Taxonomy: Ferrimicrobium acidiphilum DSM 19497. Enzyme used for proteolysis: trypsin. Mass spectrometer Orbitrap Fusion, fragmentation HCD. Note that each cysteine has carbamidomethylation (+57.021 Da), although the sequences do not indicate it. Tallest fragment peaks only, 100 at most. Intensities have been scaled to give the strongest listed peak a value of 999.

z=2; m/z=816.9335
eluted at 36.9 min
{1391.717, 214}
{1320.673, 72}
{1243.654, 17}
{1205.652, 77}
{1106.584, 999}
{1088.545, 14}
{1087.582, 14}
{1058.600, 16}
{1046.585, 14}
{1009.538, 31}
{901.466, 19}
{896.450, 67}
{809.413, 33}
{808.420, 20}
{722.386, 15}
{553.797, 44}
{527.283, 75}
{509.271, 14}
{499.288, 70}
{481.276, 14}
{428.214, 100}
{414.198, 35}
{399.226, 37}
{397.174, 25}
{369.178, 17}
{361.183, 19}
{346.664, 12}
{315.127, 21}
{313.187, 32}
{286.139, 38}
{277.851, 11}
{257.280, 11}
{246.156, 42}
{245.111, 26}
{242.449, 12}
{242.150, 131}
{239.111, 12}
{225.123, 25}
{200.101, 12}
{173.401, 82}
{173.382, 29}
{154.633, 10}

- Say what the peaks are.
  [(246.156, "y2"), (361.183, "y3"), (722.386, "y6"), (809.413, "y7"), (896.450, "y8"), (1009.538, "y9"), (1106.584, "y10"), (553.797, "y10^2+"), (1205.652, "y11"), (1320.673, "y12"), (1391.717, "y13"), (242.150, "b2"), (313.187, "b3"), (428.214, "b4"), (527.283, "b5"), (225.123, "b2-NH3"), (509.271, "b5-H2O"), (499.288, "a5"), (808.420, "parent-NH3^2+"), (200.101, "internal QA"), (286.139, "internal ADV"), (315.127, "internal QAD"), (414.198, "internal QADV")]

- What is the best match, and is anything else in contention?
  LQADVPLSSTLFDAR, 99%